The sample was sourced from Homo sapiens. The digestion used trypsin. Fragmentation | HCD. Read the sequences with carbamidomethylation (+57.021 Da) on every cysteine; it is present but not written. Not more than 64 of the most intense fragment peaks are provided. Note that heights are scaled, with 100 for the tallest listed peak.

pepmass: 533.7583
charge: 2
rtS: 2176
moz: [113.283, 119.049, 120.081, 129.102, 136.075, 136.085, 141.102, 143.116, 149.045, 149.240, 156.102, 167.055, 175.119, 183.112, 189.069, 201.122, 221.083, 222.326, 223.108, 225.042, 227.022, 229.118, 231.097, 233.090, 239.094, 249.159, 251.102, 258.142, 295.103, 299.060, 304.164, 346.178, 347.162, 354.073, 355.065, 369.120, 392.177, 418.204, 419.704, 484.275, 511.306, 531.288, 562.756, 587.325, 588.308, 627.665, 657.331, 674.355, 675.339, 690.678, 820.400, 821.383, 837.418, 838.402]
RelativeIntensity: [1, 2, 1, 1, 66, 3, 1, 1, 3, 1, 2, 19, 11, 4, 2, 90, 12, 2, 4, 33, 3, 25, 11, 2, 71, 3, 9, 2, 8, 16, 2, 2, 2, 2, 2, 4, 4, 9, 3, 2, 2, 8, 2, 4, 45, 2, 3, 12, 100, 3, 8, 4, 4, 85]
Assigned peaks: 136.08 (imm(Y)) | 175.12 (y1) | 201.12 (a2) | 223.11 (int(YS-28)) | 229.12 (b2) | 233.09 (int(YS-18)) | 251.10 (int(YS)) | 258.14 (int(SGL)) | 304.16 (y2) | 392.18 (b3) | 418.20 (y3) | 419.70 (y7^2) | 531.29 (y4) | 588.31 (y5) | 657.33 (y6-18) | 675.34 (y6) | 820.40 (y7-18) | 821.38 (y7-17) | 838.40 (y7)
Best match: DLYSGLNQ(+0.98)R (strong)
PTMs: deamidation on Q8
Calculated mass: 1065.5091 Da
Matched intensity: 66%
Protein match: T-cell surface glycoprotein CD3 epsilon chain (CD3E, P07766)
Residues: 197-205
Organism: Homo sapiens
Measured neutral mass: 1065.502 Da